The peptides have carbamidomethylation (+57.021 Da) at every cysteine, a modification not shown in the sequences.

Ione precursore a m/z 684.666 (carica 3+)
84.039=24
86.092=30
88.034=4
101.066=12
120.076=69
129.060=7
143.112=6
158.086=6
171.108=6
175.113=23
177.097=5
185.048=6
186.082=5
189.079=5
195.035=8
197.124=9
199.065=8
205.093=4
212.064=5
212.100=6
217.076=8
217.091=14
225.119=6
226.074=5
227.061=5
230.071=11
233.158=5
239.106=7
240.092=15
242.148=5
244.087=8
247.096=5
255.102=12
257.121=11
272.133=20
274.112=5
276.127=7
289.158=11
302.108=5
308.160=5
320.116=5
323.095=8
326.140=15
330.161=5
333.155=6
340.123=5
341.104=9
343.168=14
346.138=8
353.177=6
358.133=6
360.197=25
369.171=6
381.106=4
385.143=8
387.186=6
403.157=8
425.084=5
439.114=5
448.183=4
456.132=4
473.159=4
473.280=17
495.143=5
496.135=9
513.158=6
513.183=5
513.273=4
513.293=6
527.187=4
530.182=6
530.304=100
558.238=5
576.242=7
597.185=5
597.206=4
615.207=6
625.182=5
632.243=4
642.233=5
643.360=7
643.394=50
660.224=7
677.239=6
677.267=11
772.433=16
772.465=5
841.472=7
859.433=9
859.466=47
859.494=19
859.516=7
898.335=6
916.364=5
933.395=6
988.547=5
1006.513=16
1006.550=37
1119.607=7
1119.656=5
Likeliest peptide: DNQDGFQQLFSELGIANR, probability 99%
PTMs: none
Formula: C88H134N26O31
Monoisotopic mass: 2050.9708 Da
Bond coverage: 14 of 17
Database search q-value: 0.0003
Source protein: 1-phosphofructokinase (fruK, P0AEX1)
Protein positions: 65-82
Order taken from the database: D1-N2, N17-R18
Peak identities:
- b2-H2O, 212.06
- b2, 230.07
- internal GIA, 242.15
- y2-NH3, 272.13
- y2, 289.16
- internal SEL, 330.16
- internal GFQ, 333.16
- b3-H2O, 340.12
- b3-NH3, 341.10
- y3-NH3, 343.17
- b3, 358.13
- y3, 360.20
- internal SELG, 387.19
- internal QDGF, 448.18
- b4-NH3, 456.13
- b4, 473.16
- y4, 473.28
- b5-NH3, 513.16
- y5-NH3, 513.27
- b5, 530.18
- y5, 530.30
- y6, 643.39
- b6-NH3, 660.22
- b6, 677.24
- y7, 772.43
- y8, 859.47
- y9, 1006.51
- y10, 1119.61

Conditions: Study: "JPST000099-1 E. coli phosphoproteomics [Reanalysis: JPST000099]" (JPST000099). Sample source (organism): Escherichia coli. The sample: extract: phosphopeptide enrichment. enzyme=trypsin. Acquired on TripleTOF 5600.